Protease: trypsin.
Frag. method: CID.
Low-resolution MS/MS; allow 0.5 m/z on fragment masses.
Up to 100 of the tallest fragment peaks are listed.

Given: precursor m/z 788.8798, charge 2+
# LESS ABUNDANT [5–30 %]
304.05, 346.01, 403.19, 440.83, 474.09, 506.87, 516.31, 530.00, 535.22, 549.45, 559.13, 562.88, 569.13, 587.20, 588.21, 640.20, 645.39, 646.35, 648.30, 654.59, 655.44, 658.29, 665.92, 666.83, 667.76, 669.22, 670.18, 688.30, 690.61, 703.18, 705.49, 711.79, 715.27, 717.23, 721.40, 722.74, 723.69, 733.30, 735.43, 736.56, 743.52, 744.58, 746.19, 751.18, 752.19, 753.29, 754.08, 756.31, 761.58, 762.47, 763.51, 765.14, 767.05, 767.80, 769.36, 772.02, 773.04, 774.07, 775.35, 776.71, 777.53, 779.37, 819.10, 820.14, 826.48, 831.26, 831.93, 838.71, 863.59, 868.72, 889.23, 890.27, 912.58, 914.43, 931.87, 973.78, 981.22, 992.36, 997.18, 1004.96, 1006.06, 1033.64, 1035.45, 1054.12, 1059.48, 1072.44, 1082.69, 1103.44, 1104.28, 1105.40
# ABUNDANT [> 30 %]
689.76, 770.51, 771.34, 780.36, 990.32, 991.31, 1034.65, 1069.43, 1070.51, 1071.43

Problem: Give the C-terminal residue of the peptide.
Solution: R = arginine.

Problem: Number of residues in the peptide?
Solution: 13 residues in total.

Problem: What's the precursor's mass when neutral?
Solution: Evaluating 2 × (m/z − 1.00728) gives 1575.745 Da.

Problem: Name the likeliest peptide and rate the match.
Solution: MDVQLTDEELVER
Reliability: 0.99

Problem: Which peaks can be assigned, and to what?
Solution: 304.05 y2, 346.01 b3, 403.19 y3, 474.09 b4, 516.31 y4, 559.13 a5, 569.13 b5-H2O, 587.20 b5, 645.39 y5, 665.92 y11 2+, 670.18 b6-H2O, 688.30 b6, 756.31 y6-H2O, 889.23 y7, 890.27 y7 isotope, 990.32 y8, 1103.44 y9, 1104.28 y9 isotope

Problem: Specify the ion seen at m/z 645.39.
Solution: The signal at m/z 645.39 corresponds to y5, namely the last 5 residues (ELVER), charge 1+.

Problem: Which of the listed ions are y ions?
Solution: y2, y3, y4, y5, y7, y8, y9 and y11.

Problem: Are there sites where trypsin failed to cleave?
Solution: Zero.